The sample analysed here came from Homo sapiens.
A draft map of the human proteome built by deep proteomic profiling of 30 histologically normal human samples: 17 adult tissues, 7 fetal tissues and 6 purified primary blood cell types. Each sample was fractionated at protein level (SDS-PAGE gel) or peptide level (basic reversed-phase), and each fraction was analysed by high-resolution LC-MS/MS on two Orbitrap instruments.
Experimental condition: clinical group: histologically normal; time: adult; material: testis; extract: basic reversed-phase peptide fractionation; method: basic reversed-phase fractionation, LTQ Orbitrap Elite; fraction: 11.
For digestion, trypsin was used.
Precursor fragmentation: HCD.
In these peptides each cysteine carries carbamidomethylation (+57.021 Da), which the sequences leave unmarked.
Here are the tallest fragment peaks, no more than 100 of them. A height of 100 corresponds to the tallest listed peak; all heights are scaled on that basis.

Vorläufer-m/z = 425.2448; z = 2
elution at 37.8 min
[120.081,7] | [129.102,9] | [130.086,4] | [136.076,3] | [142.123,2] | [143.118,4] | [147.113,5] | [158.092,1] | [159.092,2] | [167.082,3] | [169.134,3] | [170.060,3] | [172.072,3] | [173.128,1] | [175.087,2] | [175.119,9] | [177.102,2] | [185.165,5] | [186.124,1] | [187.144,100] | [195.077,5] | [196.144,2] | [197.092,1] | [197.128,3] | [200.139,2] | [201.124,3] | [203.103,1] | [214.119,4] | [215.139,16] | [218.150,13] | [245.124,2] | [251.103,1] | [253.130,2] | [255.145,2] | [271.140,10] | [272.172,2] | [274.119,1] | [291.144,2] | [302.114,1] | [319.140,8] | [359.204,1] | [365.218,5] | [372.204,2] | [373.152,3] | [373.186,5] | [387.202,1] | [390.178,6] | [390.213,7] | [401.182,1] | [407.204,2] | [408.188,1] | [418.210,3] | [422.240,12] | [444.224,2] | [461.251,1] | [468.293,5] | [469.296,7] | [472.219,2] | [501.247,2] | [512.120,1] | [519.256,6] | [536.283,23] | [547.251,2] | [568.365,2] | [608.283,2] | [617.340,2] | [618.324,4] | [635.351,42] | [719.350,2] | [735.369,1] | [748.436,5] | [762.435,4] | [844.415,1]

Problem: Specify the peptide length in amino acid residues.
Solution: Length: 8 residues.

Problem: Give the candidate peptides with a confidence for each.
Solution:
1. TLVNGFAK | 99%

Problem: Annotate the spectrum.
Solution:
- y1, 147.113
- y2, 218.150
- y3, 365.218
- y4, 422.240
- y5, 536.283
- y6, 635.351
- y7, 748.436
- b2, 215.139
- y1-H2O, 129.102
- y1-NH3, 130.086
- y2-H2O, 200.139
- y2-NH3, 201.124
- y5-NH3, 519.256
- y6-NH3, 618.324
- b2-H2O, 197.128
- a2, 187.144
- int(NG), 172.072
- int(VN-CO), 186.124
- int(VN), 214.119
- int(VNG), 271.140
- int(NGF), 319.140
- int(NGFA), 390.178
- int(VNGF), 418.210
- F immonium, 120.081